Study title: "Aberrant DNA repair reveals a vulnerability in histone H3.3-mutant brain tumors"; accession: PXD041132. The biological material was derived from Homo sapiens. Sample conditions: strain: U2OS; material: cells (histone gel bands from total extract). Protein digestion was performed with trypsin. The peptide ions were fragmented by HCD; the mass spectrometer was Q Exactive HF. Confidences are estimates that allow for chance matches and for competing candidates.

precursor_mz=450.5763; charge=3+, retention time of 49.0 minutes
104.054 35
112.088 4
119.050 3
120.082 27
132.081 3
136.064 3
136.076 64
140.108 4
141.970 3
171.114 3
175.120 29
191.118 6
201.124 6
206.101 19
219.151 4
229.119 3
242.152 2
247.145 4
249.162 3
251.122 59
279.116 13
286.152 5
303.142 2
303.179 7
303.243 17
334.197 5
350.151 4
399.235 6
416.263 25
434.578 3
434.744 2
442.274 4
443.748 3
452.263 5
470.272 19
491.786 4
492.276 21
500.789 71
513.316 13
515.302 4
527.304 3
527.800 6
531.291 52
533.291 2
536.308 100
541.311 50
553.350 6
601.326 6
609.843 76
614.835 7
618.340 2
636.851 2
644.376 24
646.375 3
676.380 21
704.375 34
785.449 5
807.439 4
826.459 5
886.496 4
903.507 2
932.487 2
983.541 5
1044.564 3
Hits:
1) MFAPTK[Propionyl]TWRR, 0.90
Formula: C62H96N18O14S | Monoisotopic mass: 1348.7074 Da | Intensity explained: 52% | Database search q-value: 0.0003 | Neutral mass: 1348.707 Da
Marked peaks: 175.120 [y1] | 452.263 [y6^2] | 500.789 [y7^2] | 334.197 [y7^3] | 536.308 [y8^2] | 609.843 [y9^2] | 279.116 [b2] | 350.151 [b3] | 601.326 [y4-NH3] | 785.449 [y5-NH3] | 886.496 [y6-NH3] | 443.748 [y6-NH3^2] | 983.541 [y7-NH3] | 491.786 [y7-H2O^2] | 492.276 [y7-NH3^2] | 527.304 [y8-H2O^2] | 527.800 [y8-NH3^2] | 251.122 [a2] | 826.459 [internal PTK[Propionyl]TWR] | 104.054 [Imm-M] | 112.088 [Imm-R-NH3] | 120.082 [Imm-F]